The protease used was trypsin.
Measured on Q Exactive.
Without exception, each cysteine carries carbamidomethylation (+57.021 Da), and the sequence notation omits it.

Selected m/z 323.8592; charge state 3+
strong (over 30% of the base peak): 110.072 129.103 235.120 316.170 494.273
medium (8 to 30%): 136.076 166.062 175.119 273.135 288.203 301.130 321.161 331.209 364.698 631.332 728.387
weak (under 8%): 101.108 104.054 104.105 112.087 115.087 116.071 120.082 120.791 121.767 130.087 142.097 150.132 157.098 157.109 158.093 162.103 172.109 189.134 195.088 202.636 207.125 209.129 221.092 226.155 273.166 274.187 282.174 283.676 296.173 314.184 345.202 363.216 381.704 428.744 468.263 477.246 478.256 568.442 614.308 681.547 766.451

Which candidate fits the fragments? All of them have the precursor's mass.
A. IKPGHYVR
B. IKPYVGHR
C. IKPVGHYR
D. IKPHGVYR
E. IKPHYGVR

Answer: E

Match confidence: very strong
Assignments:
101.108 → imm. K
110.072 → imm. H
112.087 → imm. R-17
129.103 → int(GV-28)
136.076 → imm. Y
157.098 → int(GV)
157.109 → y1-18
158.093 → y1-17
175.119 → y1
207.125 → int(PH-28)
221.092 → int(YG)
226.155 → int(KP)
235.120 → int(PH)
273.135 → int(HY-28)
274.187 → y2
301.130 → int(HY)
314.184 → y3-17
316.170 → y5^2
331.209 → y3
363.216 → int(KPH)
364.698 → y6^2
428.744 → y7^2
477.246 → y4-17
494.273 → y4
614.308 → y5-17
631.332 → y5
728.387 → y6